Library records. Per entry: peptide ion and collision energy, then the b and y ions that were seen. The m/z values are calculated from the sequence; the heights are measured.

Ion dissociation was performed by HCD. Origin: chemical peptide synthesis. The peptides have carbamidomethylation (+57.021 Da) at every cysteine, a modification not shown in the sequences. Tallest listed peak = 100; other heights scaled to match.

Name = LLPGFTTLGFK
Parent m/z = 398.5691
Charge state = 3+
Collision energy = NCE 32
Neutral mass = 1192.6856
m/z|abundance|assignment
147.11|72|y1
227.18|58|b2
294.18|29|y2
351.20|100|y3
464.29|49|y4
484.27|17|y9 2+
565.33|30|y5
666.38|7|y6
870.47|10|y8

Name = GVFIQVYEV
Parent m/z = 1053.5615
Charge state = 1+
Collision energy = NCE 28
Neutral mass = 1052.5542
m/z|abundance|assignment
157.10|5|b2
304.17|100|b3
410.19|9|y3
417.25|44|b4
545.31|48|b5
637.32|11|y5
644.38|66|b6
807.44|20|b7

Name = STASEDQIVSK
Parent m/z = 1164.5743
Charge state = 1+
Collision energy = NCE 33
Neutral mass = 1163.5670
m/z|abundance|assignment
147.11|6|y1
189.09|8|b2
234.14|33|y2
260.12|7|b3
333.21|41|y3
347.16|20|b4
446.30|41|y4
476.20|24|b5
574.36|46|y5
591.23|61|b6
689.38|35|y6
719.28|100|b7
818.43|10|y7
832.37|72|b8
905.46|18|y8
931.44|17|b9
976.49|13|y9
1018.47|7|b10
1077.54|4|y10